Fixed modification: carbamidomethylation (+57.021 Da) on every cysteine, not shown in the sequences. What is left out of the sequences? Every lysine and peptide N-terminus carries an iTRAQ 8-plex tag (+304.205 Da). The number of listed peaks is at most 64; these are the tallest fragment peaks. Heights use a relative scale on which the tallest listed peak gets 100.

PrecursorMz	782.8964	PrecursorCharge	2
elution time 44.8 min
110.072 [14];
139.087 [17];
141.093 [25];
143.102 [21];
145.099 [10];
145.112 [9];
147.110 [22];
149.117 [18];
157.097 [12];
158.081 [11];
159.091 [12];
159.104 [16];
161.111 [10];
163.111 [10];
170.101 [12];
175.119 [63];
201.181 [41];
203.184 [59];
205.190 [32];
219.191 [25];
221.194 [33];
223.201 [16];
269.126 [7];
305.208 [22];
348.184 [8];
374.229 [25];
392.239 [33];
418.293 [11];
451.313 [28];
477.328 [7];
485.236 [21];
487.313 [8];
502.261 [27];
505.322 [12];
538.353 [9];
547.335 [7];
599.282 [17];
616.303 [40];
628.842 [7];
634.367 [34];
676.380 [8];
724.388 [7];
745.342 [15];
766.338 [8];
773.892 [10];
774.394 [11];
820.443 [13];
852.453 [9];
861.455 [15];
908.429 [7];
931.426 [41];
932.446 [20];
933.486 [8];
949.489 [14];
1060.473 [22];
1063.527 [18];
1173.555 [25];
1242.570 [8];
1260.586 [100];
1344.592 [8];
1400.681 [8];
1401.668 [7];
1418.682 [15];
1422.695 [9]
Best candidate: SLEWENPTER [99%]
PTMs: only the fixed ones
Formula: C61[13C]7H105N18[15N]O23
Error: -3.4 ppm
Matched intensity: 36%
Annotation:
* 175.12 = y1+
* 502.26 = y4+
* 616.30 = y5+
* 745.34 = y6+
* 931.43 = y7+
* 1060.47 = y8+
* 1173.56 = y9+
* 392.24 = b1+
* 505.32 = b2+
* 634.37 = b3+
* 820.44 = b4+
* 949.49 = b5+
* 1063.53 = b6+
* 485.24 = y4-NH3+
* 599.28 = y5-NH3+
* 487.31 = b2-H2O+
* 477.33 = a2+
* 773.89 = parent-H2O++
* 774.39 = parent-NH3++
* 159.09 = imm(W)

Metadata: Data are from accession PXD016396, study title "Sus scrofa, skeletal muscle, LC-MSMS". The biological material was derived from Sus scrofa domesticus. Sample conditions: run type: fraction series; strain: Duroc x Landrace x Large White crossbred; material: longissimus dorsi skeletal muscle; multiplexed diets: control (1.31% lysine), lysine deficiency (0.83% lysine), lysine rescue, pooled reference; fraction: 8. Proteolysis: trypsin. For these measurements the instrument was Orbitrap Fusion and fragmentation was done by HCD.